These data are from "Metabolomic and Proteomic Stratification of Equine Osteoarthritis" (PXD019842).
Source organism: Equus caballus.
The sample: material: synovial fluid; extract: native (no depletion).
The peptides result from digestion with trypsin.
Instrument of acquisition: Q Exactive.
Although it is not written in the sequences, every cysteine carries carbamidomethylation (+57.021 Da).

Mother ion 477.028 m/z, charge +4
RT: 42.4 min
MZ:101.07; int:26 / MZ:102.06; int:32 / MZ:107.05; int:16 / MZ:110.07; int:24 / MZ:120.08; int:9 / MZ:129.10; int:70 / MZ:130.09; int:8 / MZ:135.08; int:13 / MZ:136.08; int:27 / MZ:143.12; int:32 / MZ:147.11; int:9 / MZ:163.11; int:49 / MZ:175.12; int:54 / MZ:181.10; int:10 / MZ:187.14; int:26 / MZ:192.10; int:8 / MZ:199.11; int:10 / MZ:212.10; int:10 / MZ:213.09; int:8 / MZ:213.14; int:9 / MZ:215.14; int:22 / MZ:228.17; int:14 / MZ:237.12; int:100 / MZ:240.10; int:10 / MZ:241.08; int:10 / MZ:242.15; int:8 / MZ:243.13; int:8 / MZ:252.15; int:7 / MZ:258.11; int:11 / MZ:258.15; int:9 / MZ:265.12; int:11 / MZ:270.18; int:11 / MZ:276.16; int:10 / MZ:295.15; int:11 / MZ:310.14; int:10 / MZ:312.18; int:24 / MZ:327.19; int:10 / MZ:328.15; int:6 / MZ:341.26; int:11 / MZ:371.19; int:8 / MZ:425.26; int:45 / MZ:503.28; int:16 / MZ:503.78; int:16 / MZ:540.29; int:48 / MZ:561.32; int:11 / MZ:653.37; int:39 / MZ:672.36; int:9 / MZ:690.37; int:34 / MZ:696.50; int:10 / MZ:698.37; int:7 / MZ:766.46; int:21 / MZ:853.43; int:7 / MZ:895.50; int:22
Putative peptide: VKLPTETLQELLDLHR [confident]
Theoretical neutral mass: 1904.0731 Da
Share of listed intensity explained: 44%
Precursor neutral mass: 1904.083 Da
Stretches of unproven order: V1-K2, P4-T5, E6-Q9
Annotation: {"101.07": "immonium Q", "102.06": "immonium E", "110.07": "immonium H", "175.12": "y1+", "213.14": "y3++", "228.17": "b2+", "270.18": "b5++", "295.15": "y2-NH3+", "310.14": "PTE-H2O internal", "312.18": "y2+", "327.19": "y5++", "328.15": "PTE internal", "341.26": "b3+", "371.19": "LQE internal", "425.26": "y3+", "503.28": "y8-H2O++", "503.78": "y8-H2O++ isotope", "540.29": "y4+", "653.37": "y5+", "766.46": "y6+", "895.50": "y7+"}